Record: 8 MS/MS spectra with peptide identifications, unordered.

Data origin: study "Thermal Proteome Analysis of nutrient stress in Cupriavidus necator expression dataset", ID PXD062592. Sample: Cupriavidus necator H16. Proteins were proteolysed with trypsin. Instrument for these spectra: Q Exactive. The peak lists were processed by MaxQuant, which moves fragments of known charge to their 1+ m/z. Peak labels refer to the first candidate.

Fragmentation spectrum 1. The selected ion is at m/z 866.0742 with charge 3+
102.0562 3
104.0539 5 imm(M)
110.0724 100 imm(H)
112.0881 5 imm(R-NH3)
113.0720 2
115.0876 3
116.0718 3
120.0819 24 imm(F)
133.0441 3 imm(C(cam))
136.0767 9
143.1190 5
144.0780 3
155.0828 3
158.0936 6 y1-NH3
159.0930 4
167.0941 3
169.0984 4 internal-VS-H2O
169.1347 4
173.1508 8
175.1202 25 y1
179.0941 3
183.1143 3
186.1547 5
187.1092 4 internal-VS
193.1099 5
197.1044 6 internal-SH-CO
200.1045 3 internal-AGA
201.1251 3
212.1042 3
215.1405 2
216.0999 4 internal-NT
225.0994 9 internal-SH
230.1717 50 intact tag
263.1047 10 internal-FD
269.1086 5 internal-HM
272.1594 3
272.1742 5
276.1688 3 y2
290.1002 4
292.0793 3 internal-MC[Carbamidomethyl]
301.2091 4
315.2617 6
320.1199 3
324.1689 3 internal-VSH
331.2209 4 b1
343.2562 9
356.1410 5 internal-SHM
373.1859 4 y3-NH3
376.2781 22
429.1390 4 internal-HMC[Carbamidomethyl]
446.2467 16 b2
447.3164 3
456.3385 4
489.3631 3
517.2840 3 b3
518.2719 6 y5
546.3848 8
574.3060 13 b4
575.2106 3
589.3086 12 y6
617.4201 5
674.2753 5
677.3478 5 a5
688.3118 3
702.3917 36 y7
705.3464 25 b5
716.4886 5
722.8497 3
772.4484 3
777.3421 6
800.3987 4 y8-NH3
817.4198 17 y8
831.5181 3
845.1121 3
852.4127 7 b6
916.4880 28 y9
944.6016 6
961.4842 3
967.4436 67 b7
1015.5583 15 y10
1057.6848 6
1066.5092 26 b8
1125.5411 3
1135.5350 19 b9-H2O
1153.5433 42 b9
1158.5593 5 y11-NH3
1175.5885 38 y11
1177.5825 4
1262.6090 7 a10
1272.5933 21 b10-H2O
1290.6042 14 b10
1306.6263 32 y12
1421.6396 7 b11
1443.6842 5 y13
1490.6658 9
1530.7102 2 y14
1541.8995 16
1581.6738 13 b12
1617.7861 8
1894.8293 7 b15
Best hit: [TMT6plex]-TDAGMFDVSHMC[Carbamidomethyl]VVDLAGANTR
How sure: near certain
PTMs: a TMT 6/10/11-plex tag on the N-terminus and carbamidomethylation on C12; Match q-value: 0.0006; Protein: Aminomethyltransferase (gcvT, Q0K5P5); Position in protein: 43-64; Species: Cupriavidus necator

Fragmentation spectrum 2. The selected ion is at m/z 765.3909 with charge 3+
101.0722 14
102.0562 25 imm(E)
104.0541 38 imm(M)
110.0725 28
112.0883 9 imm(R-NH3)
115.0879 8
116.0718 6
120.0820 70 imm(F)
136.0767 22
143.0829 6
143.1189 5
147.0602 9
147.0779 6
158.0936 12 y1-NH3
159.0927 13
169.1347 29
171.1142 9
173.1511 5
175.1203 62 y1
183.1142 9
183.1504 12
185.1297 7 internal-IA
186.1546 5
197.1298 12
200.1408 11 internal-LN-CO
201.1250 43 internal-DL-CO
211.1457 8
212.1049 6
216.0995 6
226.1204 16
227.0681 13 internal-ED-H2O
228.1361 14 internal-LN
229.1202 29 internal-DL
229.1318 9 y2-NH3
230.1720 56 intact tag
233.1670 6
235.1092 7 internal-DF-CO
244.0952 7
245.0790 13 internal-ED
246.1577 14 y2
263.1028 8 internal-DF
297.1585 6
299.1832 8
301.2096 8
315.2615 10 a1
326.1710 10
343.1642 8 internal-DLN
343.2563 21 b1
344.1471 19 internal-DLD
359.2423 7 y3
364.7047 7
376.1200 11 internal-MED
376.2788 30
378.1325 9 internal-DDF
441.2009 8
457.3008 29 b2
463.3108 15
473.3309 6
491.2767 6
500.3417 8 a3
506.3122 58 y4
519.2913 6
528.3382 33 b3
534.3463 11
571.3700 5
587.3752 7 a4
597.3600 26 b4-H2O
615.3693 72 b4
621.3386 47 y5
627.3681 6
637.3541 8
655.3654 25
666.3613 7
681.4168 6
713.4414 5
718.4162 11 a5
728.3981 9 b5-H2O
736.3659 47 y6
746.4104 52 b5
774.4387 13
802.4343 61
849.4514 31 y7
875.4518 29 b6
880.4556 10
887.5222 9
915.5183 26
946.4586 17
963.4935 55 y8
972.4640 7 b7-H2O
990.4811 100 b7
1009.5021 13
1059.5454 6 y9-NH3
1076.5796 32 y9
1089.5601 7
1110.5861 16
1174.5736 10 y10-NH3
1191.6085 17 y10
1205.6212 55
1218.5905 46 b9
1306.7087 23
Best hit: [TMT6plex]-LNASMEDLDLNLDDFIAR
How sure: near certain
PTMs: a TMT 6/10/11-plex tag on the N-terminus; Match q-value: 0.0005; Protein: Methionine--tRNA ligase (metG, Q0K7K0); Position in protein: 367-384; Species: Cupriavidus necator

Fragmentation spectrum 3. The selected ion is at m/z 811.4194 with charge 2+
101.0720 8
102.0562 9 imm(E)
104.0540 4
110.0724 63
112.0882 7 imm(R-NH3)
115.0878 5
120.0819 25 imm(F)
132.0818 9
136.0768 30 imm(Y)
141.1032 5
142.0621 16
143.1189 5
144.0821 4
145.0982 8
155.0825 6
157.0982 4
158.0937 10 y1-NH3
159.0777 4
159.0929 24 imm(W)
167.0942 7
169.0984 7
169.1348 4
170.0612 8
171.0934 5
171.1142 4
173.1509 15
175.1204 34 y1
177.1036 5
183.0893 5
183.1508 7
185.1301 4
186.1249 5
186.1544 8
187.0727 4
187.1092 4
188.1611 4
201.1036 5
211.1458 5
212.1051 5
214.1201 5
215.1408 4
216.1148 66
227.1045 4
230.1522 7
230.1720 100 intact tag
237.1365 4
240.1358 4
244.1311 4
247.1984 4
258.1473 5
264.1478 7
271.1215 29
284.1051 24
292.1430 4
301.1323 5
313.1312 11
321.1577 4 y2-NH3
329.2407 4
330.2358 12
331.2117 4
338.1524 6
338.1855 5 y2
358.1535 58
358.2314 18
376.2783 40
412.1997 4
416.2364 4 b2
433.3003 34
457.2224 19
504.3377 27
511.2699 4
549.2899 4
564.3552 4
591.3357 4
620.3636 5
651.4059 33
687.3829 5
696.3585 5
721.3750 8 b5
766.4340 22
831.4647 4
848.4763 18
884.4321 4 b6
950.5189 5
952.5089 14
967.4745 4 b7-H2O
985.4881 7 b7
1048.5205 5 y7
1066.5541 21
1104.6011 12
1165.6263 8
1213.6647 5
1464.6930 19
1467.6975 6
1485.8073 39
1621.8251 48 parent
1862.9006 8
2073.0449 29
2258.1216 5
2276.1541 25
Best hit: [TMT6plex]-GESAFYTWLYR
How sure: very likely
PTMs: a TMT 6/10/11-plex tag on the N-terminus; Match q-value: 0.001; Protein: RNA polymerase sigma factor (rpoE1, Q0K8M5); Position in protein: 67-77; Species: Cupriavidus necator

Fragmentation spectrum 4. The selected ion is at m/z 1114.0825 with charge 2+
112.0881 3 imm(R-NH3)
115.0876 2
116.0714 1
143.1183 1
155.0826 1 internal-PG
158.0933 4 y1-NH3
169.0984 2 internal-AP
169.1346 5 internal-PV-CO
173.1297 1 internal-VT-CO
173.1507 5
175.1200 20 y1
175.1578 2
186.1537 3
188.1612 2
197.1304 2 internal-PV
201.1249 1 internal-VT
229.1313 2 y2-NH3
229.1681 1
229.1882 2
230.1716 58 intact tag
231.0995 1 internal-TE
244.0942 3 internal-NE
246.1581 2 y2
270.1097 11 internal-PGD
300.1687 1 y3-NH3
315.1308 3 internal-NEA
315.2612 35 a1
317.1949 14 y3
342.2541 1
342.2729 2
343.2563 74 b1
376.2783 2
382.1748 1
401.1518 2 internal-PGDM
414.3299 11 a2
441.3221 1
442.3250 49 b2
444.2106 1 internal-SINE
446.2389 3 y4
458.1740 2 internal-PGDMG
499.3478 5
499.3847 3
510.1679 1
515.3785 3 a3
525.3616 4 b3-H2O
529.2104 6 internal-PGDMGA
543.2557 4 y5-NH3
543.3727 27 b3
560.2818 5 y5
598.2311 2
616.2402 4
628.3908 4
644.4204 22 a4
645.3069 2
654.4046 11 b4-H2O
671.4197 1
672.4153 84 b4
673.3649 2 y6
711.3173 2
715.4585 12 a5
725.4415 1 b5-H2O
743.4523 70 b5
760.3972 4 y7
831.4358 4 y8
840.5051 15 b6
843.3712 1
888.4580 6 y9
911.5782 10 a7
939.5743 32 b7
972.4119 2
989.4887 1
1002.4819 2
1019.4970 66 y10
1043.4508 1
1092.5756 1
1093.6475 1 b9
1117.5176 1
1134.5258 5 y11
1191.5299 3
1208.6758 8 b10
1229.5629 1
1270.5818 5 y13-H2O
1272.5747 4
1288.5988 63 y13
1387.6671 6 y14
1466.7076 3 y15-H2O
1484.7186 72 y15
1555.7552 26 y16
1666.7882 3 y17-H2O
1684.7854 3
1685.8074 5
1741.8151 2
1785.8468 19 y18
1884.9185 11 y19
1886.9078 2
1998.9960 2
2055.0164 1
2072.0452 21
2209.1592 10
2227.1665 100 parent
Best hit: [TMT6plex]-LVTEAPVPGDMGASINEAAR
How sure: near certain
PTMs: a TMT 6/10/11-plex tag on the N-terminus; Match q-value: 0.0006; Protein: Universal stress protein (H16_A3519, Q0K5Z3); Position in protein: 90-109; Species: Cupriavidus necator

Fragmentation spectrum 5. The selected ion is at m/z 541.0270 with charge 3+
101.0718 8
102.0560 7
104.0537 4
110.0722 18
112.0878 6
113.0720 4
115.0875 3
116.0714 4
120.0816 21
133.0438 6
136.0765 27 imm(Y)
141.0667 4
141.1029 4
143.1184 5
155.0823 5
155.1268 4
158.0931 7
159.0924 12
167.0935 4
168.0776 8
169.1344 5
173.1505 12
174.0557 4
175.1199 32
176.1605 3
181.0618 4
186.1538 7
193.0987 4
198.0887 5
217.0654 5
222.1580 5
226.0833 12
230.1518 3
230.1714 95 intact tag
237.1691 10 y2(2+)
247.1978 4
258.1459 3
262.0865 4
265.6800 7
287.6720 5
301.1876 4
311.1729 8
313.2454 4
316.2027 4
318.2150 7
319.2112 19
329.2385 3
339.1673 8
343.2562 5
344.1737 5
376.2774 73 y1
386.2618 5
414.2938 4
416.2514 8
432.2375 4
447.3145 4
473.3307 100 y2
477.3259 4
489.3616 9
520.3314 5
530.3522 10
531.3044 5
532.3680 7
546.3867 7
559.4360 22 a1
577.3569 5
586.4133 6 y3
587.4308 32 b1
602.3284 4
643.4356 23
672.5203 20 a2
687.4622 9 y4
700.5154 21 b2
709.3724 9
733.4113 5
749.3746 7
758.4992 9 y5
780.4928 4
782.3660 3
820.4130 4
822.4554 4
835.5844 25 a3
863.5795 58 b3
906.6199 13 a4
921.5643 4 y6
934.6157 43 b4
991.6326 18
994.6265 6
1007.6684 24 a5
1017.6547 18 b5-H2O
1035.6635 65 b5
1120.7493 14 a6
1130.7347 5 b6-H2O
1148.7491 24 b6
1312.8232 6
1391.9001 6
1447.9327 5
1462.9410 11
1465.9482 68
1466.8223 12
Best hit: [TMT6plex]-K[TMT6plex]LYATLPK[TMT6plex]
How sure: near certain
PTMs: a TMT 6/10/11-plex tag on the N-terminus, a TMT 6/10/11-plex tag on K1 and a TMT 6/10/11-plex tag on K8; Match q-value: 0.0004; Protein: Hypothetical periplasmic protein (H16_A3248, Q0K6P8); Position in protein: 125-132; Species: Cupriavidus necator

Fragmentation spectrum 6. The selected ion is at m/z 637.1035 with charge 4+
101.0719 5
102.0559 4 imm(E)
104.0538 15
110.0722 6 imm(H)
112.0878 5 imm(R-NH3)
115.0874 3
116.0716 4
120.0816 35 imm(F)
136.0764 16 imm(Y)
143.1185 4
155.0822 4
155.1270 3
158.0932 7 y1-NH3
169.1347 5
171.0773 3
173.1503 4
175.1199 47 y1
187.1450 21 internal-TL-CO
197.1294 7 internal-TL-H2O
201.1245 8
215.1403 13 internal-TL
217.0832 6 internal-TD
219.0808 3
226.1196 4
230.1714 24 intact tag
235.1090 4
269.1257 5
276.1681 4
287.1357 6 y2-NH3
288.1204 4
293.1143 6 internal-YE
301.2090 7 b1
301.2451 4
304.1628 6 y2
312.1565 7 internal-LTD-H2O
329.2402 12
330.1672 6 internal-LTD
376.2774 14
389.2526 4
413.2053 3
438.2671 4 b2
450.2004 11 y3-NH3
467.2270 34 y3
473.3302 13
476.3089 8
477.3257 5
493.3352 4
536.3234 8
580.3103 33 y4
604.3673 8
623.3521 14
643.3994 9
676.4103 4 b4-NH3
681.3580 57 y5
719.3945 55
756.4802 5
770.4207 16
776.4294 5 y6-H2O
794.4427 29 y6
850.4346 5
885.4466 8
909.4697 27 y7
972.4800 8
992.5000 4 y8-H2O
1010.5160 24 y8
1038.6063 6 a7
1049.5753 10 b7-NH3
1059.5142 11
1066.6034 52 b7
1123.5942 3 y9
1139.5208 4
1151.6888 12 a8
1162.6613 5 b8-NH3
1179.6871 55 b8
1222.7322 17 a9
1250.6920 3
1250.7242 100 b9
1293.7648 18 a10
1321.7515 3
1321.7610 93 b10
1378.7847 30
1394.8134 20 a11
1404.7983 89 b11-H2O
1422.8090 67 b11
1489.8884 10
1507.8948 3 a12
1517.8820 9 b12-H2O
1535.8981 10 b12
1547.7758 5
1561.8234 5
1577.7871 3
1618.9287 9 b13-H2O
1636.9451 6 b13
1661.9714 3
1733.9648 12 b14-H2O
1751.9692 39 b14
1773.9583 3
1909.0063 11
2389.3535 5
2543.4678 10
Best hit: [TMT6plex]-AHVRPFELAATLTDLTIYER
How sure: near certain
PTMs: a TMT 6/10/11-plex tag on the N-terminus; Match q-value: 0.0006; Protein: Conserved hypothetical membrane protein (H16_B2071, Q0JZH1); Position in protein: 75-94; Species: Cupriavidus necator

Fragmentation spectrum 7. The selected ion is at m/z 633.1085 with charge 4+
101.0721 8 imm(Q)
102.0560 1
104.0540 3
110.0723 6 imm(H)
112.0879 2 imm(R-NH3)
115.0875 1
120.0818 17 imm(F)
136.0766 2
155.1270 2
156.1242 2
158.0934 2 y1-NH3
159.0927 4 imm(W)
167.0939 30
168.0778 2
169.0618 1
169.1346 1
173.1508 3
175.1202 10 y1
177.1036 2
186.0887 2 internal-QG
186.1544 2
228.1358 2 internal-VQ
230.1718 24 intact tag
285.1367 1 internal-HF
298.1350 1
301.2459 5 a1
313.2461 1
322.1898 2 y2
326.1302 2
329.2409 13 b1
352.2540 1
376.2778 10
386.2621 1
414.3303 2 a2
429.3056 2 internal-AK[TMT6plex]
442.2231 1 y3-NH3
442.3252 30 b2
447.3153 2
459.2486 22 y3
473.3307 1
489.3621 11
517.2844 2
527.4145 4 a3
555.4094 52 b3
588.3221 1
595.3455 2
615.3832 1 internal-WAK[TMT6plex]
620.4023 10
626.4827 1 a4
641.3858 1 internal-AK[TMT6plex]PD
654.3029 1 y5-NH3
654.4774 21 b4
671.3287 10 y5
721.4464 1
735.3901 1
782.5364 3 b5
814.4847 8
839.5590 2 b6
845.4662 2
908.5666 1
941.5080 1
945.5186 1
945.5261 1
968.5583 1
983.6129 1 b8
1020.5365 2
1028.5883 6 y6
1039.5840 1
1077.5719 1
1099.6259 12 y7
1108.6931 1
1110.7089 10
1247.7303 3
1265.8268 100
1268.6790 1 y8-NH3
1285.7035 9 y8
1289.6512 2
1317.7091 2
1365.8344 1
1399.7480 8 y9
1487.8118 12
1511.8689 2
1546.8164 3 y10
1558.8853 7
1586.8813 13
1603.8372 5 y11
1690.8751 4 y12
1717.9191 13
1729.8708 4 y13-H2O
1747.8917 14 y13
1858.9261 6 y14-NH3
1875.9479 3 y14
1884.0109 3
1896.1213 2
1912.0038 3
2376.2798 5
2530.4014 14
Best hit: [TMT6plex]-VLLVQGSGFNWAK[TMT6plex]PDHFR
How sure: near certain
PTMs: a TMT 6/10/11-plex tag on the N-terminus and a TMT 6/10/11-plex tag on K13; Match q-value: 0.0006; Protein: alanine transaminase (H16_A2267, Q0K9F7); Position in protein: 361-378; Species: Cupriavidus necator

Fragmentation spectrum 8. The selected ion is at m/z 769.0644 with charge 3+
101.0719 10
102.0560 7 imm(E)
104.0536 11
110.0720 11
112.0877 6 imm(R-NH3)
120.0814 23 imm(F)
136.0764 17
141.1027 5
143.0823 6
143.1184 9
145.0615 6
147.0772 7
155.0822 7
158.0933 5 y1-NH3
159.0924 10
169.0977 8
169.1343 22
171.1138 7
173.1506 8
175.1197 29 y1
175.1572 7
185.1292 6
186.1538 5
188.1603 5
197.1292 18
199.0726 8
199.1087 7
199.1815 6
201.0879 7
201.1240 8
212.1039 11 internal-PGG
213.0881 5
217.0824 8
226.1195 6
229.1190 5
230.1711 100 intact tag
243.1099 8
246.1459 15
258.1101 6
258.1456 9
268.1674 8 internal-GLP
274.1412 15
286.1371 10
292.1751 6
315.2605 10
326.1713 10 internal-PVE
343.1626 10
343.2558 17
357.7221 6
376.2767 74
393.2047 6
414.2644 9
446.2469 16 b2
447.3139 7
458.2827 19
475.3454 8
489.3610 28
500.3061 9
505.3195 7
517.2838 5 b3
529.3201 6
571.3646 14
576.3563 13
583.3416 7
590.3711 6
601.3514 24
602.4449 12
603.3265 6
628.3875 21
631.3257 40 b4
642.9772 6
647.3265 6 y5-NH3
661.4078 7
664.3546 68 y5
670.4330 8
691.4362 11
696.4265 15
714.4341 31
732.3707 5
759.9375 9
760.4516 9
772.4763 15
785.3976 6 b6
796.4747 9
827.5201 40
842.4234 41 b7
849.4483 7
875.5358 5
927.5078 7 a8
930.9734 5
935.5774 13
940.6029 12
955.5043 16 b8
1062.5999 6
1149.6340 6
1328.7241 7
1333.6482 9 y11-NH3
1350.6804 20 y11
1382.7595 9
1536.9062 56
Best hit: [TMT6plex]-TDANPGGLPVEVFDGFRER
How sure: very likely
PTMs: a TMT 6/10/11-plex tag on the N-terminus; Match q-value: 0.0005; Protein: Alpha/beta hydrolase (H16_A2213, Q0K9L1); Position in protein: 129-147; Species: Cupriavidus necator